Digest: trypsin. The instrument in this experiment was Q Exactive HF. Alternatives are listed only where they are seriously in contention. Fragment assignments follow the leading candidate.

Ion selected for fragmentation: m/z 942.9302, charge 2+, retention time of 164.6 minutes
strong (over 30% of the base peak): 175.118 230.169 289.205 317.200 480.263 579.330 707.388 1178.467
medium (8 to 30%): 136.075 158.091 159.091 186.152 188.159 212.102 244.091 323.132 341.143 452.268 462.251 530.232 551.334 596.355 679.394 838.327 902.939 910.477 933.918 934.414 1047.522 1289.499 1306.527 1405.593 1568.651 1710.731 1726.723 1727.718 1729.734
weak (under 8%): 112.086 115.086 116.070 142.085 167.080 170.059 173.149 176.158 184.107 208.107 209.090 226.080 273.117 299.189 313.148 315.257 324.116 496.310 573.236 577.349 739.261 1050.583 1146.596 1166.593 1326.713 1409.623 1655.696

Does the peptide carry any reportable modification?
Yes, it is modified: a TMT 6/10/11-plex tag on the N-terminus and methylthio (MMTS) blocking on C9.

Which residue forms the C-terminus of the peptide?
Arginine [R].

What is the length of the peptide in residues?
13 amino acid residues.

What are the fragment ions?
y1 +R at 175.118, y5 at 739.261, y6 +V at 838.327, y9 +PNE at 1178.467, y10 +Q at 1306.527, y11 +V at 1405.593, y12 +Y at 1568.651, b1 +(+229.16)-S at 317.200, b2 +Y at 480.263, b3 +V at 579.330, b4 +Q at 707.388, b7 +PNE at 1047.522, b8 +V at 1146.596, b10 +C(+45.99)N at 1409.623, b12 +WD at 1710.731, y1-NH3 at 158.091, y2-NH3 at 273.117, y4-NH3 at 573.236, y10-NH3 at 1289.499, b2-H2O at 462.251, a1 at 289.205, a2 at 452.268, a3 at 551.334, a4 at 679.394, precursor-H2O²⁺ at 933.918, precursor-NH3²⁺ at 934.414, internal-PN-CO at 184.107, internal-PN at 212.102, internal-NE-H2O at 226.080, internal-NE at 244.091, internal-PNE-H2O at 323.132, internal-PNE at 341.143, immonium R-NH3 at 112.086, immonium Y at 136.075, immonium W at 159.091, intact tag at 230.169

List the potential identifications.
(+229.16)-SYVQPNEVC(+45.99)NWDR, probability 0.99

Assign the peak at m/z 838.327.
m/z 838.327 represents y6, namely the last 6 residues (VCNWDR), charge 1+.

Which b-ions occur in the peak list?
b1, b2, b3, b4, b7, b8, b10 and b12.

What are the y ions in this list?
y1, y5, y6, y9, y10, y11 and y12.